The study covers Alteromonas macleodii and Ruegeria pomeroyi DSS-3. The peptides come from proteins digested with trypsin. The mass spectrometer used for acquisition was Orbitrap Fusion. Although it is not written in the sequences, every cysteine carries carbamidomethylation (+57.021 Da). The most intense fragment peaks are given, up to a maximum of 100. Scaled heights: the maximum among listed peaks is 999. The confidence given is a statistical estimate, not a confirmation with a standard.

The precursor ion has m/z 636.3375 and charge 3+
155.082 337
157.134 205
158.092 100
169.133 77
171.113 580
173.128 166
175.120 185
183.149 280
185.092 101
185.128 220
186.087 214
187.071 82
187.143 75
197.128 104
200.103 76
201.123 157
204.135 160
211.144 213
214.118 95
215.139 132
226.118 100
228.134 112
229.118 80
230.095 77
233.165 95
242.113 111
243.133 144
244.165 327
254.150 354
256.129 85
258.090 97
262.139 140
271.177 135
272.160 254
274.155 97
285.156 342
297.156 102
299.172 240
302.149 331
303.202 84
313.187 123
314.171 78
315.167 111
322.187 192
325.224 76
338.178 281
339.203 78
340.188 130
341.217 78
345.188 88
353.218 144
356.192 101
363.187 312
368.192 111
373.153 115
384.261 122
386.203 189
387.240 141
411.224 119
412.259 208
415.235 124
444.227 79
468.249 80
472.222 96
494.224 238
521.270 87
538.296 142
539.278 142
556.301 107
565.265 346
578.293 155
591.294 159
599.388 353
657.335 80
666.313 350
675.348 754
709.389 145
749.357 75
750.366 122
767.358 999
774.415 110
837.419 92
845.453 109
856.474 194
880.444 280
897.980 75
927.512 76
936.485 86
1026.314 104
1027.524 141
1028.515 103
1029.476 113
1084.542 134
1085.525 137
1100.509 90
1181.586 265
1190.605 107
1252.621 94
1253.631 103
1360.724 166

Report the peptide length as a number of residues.
Length: 19 residues.

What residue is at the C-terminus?
The residue is lysine (K).

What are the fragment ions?
171.113: b2
226.118: APG internal
244.165: a3
254.150: b3-H2O
262.139: y2
272.160: b3
285.156: VNA internal
297.156: TVN-H2O internal
302.149: PGF internal
315.167: TVN internal
339.203: AVAP internal
353.218: b4-H2O
356.192: NAVA internal
363.187: y3
386.203: TVNA internal
415.235: PGFI internal
468.249: b5-NH3
494.224: y4
538.296: b6-H2O
539.278: b6-NH3
565.265: y5
591.294: y11++
666.313: y6
709.389: b8-NH3
749.357: y7-H2O
767.358: y7
880.444: y8
1084.542: y10
1181.586: y11
1252.621: y12
1253.631: y12 13C

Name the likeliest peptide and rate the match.
* GITVNAVAPGFITTAMTDK: 0.99
Probably mixed in: IAAGVPIEAISQVSHQVAVPGSMVGK, 4+, precursor 637.10. Ions: b2 185.128, y2 204.135, y3 303.202, b4 313.187, y6 578.293, y7 675.348, y8 774.415, y9 845.453